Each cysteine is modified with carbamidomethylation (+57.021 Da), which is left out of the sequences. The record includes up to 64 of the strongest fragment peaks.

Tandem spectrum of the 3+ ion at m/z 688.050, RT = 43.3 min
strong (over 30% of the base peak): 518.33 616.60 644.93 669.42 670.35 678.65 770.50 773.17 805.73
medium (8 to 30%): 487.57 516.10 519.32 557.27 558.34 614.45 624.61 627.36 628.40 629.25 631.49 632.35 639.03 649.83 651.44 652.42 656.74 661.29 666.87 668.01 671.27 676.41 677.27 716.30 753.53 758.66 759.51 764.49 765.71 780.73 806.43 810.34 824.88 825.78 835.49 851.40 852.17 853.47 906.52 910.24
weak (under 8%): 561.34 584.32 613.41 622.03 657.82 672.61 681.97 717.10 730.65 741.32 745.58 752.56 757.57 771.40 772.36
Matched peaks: y4 at 518.33 | y4 13C at 519.32 | y5-H2O at 613.41 | b12^2+ or y5-NH3 at 614.45 | b6 at 628.40 | y5 at 631.49 | y6-H2O at 670.35 | y6-H2O 13C at 671.27 | b15^2+ at 773.17 | y7 at 835.49 | y8 at 906.52 | y17^2+ at 910.24
Call: DKGLVDKLTSVAM[Oxidation]GIPFVR
Match confidence: very likely
Mods: oxidation on M13; Calculated mass: 2061.1292 Da; Explained intensity: 27%; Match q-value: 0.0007; From protein: Trifunctional enzyme subunit alpha, mitochondrial (HADHA, F6TVY8); Location: 267-285; Species: Equus caballus; Order not fixed by the main ion series: D1-K2, G3-D6, K7-V11, M13-G14, P16-R19

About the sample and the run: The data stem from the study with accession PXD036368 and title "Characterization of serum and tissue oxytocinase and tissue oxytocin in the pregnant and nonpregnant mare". The sample under study is from Equus caballus. Cleavage enzyme: trypsin. Note that the instrument was Orbitrap Fusion. Expect fragment mass errors of up to 0.5 m/z.